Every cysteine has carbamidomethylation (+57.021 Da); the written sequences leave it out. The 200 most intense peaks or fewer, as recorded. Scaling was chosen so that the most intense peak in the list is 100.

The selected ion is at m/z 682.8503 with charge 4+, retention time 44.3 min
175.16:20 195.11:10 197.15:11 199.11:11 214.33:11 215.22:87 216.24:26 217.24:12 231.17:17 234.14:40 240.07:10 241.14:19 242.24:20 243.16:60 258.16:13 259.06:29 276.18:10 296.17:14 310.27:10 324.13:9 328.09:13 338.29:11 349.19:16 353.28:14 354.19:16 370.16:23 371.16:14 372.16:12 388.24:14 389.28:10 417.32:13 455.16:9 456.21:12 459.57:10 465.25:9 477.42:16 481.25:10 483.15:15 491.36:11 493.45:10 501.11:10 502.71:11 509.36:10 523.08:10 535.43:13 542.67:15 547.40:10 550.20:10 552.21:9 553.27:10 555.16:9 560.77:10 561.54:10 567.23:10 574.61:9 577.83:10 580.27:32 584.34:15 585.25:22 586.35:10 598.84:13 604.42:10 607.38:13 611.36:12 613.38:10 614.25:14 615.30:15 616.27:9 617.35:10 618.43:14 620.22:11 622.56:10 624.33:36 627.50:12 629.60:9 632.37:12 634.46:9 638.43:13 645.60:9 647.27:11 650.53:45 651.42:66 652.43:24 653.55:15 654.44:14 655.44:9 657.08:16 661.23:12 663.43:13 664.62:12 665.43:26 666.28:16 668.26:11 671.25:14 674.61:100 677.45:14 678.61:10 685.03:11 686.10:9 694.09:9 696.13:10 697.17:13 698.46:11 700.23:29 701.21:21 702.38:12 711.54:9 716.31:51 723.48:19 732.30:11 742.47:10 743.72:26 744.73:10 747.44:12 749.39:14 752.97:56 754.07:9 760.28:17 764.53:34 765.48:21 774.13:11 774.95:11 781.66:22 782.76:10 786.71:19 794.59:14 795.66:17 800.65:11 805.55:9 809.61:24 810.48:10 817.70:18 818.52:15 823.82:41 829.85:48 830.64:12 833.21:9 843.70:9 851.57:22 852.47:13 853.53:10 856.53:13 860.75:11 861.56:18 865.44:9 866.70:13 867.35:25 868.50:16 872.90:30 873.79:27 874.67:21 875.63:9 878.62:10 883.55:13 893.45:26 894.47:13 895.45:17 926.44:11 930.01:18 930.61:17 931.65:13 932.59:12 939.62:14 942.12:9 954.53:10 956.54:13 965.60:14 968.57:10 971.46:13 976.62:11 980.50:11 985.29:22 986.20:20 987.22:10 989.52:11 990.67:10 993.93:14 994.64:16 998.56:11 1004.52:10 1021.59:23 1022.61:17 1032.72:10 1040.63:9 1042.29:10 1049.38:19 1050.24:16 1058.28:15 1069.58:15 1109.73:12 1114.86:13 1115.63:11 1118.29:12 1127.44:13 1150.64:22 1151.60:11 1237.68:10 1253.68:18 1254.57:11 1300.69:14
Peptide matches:
* LEEELQQLKVGAHGSEEGAVFKDSK, probability 0.99
Chemical formula: C118H190N32O42
Mass error: +0.2 ppm
Backbone bonds with an ion: 10 of 24
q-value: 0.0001
Protein: Cytoskeleton-associated protein 4 (Ckap4, Q8BMK4)
Observed mass: 2727.372 Da
Residues the ladder does not order: L1-E2, E3-L5, Q6-K9, V10-H13, G14-E16, G18-A19, F21-K22, S24-K25
Peak assignments:
ion	m/z
y2	234.14
y3	349.19
y5	624.33
y6	723.48
y8	851.57
y9	980.50
y12	1253.68
y12^2+	627.50
y16^2+	809.61
y20^2+	1058.28
y23^3+	829.85
b2	243.16
b5	614.25
b17^2+	939.62
a2	215.22
y8 iso1	852.47
y12 iso1	1254.57

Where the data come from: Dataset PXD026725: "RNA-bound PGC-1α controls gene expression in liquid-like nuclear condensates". Organism of origin: Mus musculus. The digestion used trypsin. Fragment masses are of low resolution, good to about 0.5 m/z.